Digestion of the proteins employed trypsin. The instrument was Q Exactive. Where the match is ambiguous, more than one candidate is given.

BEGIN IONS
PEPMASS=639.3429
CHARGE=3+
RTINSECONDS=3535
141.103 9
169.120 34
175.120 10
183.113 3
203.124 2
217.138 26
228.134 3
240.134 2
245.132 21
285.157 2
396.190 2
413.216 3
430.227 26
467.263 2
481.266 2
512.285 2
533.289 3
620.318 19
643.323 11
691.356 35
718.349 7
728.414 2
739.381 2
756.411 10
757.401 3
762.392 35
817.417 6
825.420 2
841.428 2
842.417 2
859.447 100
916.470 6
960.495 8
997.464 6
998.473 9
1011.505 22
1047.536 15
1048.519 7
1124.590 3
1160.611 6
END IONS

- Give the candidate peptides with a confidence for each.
  1. IMVGQGGILSTPAASNMIR (0.99)

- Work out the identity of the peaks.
  175.120: y1+ | 217.138: a2+ | 228.134: int(GGI) | 240.134: int(PAA) | 245.132: b2+ | 285.157: int(VGQ) | 430.227: y8++ | 533.289: y4+ | 620.318: y5+ | 643.323: b7+ | 691.356: y6+ | 728.414: a8+ | 739.381: b8-NH3+ | 756.411: b8+ | 762.392: y7+ | 842.417: y8-NH3+ | 859.447: y8+ | 960.495: y9+ | 1047.536: y10+ | 1160.611: y11+

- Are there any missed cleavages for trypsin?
  No missed cleavages.

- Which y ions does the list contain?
  y1, y4, y5, y6, y7, y8, y9, y10 and y11.

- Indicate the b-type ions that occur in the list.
  b2, b7 and b8.